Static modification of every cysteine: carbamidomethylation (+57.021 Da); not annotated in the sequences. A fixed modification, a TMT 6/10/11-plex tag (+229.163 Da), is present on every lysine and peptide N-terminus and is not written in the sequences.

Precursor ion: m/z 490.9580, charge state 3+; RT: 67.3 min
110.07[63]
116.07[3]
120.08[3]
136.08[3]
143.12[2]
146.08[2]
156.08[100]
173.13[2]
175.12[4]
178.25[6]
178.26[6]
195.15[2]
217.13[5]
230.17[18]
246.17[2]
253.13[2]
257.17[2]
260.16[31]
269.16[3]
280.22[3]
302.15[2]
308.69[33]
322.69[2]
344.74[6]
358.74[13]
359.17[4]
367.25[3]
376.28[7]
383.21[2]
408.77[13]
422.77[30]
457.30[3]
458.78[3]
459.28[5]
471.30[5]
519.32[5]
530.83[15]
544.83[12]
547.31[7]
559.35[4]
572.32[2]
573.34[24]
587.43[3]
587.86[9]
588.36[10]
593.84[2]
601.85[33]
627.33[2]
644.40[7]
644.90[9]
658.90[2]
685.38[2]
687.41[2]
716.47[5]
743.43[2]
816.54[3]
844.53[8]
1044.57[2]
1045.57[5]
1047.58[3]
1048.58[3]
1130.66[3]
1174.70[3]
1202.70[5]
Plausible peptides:
1) KEQPFGGIH: 99%
Modified residues: only the fixed ones
Formula: C62[13C]8H109N15[15N]2O17
Precursor error: +8.5 ppm
Intensity explained: 58%
Bond coverage: 8 of 8
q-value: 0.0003
Protein's organism: Desulfitobacterium hafniense
Annotated peaks: immonium H 110.07, immonium F 120.08, y(1) 156.08, cleaved tag 230.17, y(2) 269.16, int PFG 302.15, b(2)++ 358.74, int PFGG 359.17, y(4) 383.21, b(3)++ 422.77, b(4)++ 471.30, b(5)++ 544.83, b(6)++ 573.34, b(1) 587.43, b(7)++ 601.85, y(6) 627.33, b(2) 716.47, a(3) 816.54, b(3) 844.53, a(7) 1174.70, b(7) 1202.70

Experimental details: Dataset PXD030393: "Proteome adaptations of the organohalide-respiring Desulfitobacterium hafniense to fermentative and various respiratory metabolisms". Sample source (organism): Desulfitobacterium hafniense DCB-2. Sample conditions: strain: DCB-2; material: cells; extract: OFF-Gel peptide fraction; fraction: 10. Protein cleavage by trypsin. Note that the data were acquired on Orbitrap Fusion Lumos with HCD fragmentation.